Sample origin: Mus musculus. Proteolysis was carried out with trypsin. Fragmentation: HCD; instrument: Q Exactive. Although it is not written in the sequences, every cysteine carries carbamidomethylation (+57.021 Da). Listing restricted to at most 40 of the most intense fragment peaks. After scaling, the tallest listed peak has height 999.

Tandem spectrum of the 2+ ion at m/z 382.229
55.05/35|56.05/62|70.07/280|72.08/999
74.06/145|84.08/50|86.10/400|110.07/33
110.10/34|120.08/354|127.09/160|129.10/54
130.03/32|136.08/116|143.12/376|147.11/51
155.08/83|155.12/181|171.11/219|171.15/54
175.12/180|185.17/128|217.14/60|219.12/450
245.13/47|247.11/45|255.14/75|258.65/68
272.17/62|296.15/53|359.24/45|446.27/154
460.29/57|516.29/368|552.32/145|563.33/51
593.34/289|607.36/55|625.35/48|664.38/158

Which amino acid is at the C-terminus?
R (arginine).

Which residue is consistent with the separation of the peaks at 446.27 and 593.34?
The spacing of 147.07 matches phenylalanine (F), whose residue mass is 147.07.

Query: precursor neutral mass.
A neutral mass of 762.443 Da follows from (m/z − 1.00728) × 2.

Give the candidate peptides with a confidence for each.
VAFSALR
Estimated confidence: very likely, 85%
Alternative assignments: VAFSAIR (long shot, 10%)
The sequence fits with Ile and with Leu.

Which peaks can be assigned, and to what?
- 72.08: imm. V
- 86.10: imm. L/I
- 143.12: a2
- 120.08: imm. F
- 593.34: y5
- 171.11: b2
- 175.12: y1
- 664.38: y6
- 446.27: y4
- 359.24: y3

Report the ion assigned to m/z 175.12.
The signal at m/z 175.12 is annotated y1: the last residue (R), charge 1+.

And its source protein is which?
Complement C1q subcomponent subunit B (C1qb, P14106), residues 120 to 126; number of other genes with the same peptide: 2.

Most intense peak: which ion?
You are looking at imm. V at m/z 72.08, which corresponds to the immonium ion of valine.